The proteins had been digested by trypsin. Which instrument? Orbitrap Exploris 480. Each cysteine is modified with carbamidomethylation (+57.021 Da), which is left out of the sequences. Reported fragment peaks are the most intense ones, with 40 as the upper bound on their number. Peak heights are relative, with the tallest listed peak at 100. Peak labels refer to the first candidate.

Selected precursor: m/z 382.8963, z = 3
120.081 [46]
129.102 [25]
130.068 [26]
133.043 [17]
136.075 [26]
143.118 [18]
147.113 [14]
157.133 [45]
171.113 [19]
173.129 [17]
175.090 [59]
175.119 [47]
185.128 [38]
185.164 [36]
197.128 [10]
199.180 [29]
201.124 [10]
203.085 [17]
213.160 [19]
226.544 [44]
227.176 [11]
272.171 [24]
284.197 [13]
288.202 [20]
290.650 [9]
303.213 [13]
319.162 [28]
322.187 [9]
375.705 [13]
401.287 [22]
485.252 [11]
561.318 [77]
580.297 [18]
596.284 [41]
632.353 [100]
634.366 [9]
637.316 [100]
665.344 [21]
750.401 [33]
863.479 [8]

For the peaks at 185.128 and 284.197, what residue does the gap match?
A gap of 99.069 fits valine (V), residue mass 99.068.

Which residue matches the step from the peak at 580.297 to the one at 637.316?
Gap of 57.019 observed, consistent with residue mass 57.021 for glycine (G).

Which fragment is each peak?
175.119 -> y1 | 272.171 -> y2 | 580.297 -> y6 | 290.650 -> y6(2+) | 637.316 -> y7 | 319.162 -> y7(2+) | 750.401 -> y8 | 375.705 -> y8(2+) | 863.479 -> y9 | 185.128 -> b2 | 284.197 -> b3 | 157.133 -> a2

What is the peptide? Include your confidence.
  LAVLLGGGGHPR (confidence 99%)